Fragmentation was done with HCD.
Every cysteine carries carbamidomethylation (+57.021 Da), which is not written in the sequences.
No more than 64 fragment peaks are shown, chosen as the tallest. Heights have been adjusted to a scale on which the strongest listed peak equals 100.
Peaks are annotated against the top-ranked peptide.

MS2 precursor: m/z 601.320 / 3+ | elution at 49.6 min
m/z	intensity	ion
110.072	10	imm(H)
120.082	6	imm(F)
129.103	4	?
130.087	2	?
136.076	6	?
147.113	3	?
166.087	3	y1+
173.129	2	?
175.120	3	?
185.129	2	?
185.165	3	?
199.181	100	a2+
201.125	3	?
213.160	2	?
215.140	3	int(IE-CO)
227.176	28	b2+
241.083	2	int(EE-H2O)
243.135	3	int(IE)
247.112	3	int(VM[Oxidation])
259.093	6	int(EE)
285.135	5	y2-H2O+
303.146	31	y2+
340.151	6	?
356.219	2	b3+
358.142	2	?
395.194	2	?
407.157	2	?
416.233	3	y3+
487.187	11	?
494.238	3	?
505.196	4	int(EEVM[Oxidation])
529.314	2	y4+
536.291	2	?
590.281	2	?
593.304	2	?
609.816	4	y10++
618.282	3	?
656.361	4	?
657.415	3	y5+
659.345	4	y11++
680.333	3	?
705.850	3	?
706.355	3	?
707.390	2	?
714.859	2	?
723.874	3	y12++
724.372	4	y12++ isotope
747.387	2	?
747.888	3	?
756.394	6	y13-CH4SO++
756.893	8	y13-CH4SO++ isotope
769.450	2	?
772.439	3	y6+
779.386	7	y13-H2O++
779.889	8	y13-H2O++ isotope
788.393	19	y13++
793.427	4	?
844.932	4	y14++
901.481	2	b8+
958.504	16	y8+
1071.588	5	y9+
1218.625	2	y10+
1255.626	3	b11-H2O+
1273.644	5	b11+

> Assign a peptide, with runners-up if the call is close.
LIEEVM[Oxidation]IGEDKLIHF [0.99]

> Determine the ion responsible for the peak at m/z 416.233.
The peak at m/z 416.233 is the ion y3+, which here means the last 3 residues (IHF), charge 1+.

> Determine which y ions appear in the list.
y1, y2, y3, y4, y5, y6, y8, y9, y10, y11, y12, y13 and y14.

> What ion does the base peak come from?
The m/z 199.181 peak is a2+, meaning the first 2 residues (LI), charge 1+, minus CO.

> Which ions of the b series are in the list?
b2, b3, b8 and b11.